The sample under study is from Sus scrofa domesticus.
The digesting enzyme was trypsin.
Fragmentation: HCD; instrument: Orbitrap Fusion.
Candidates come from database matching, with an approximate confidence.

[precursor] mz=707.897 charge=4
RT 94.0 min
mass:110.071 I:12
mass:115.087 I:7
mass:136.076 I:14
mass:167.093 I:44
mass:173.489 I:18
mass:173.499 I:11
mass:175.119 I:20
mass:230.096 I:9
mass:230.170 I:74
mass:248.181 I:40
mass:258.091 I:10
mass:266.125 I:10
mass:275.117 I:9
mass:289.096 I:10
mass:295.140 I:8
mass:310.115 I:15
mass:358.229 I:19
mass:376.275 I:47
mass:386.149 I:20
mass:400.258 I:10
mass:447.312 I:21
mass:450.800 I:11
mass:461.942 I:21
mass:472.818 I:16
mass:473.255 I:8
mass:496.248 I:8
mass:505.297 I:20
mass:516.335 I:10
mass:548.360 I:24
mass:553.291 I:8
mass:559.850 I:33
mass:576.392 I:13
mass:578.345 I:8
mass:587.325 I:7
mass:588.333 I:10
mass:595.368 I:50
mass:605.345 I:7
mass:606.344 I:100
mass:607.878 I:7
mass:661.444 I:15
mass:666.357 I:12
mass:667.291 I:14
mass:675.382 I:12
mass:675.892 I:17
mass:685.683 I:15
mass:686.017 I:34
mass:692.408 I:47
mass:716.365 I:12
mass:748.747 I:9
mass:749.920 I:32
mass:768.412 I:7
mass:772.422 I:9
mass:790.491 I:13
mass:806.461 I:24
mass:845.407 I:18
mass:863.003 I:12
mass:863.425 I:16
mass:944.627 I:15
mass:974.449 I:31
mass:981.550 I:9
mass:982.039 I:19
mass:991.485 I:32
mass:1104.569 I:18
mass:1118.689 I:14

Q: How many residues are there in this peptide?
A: 18 residues.

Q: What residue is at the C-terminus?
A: Lysine, K.

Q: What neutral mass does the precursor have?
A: It comes to 2827.559 Da, via (m/z − 1.00728) × 4.

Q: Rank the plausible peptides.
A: [TMT6plex]-QFTPC[Carbamidomethyl]QLLIDH[Carbamidomethyl]ASSPNK[TMT6plex]K[TMT6plex]
ID confidence: 0.90

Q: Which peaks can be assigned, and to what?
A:
y1+ 376.275
y4+ 944.627
y4++ 472.818
y5++ 516.335
y6+ 1118.689
y6++ 559.850
y7++ 595.368
y8++ 692.408
y8+++ 461.942
y9++ 749.920
y10++ 806.461
y11++ 863.003
b1+ 358.229
b2+ 505.297
b3+ 606.344
b5+ 863.425
b6+ 991.485
b7+ 1104.569
b3-H2O+ 588.333
a3+ 578.345
int. PC[Carbamidomethyl]-CO 230.096
int. PC[Carbamidomethyl] 258.091
int. H[Carbamidomethyl]A 266.125
int. C[Carbamidomethyl]Q 289.096
int. DH[Carbamidomethyl] 310.115
int. PC[Carbamidomethyl]Q 386.149
imm. H 110.071
tag ion 230.170

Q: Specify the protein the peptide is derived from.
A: Trifunctional enzyme subunit alpha, mitochondrial (HADHA, Q29554), residues 743 to 760; the same sequence is also encoded elsewhere (other genes: 14).

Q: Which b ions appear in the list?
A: b1, b2, b3, b5, b6 and b7.

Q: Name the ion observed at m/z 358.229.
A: The peak at m/z 358.229 is b1+: the first residue (Q), charge 1+.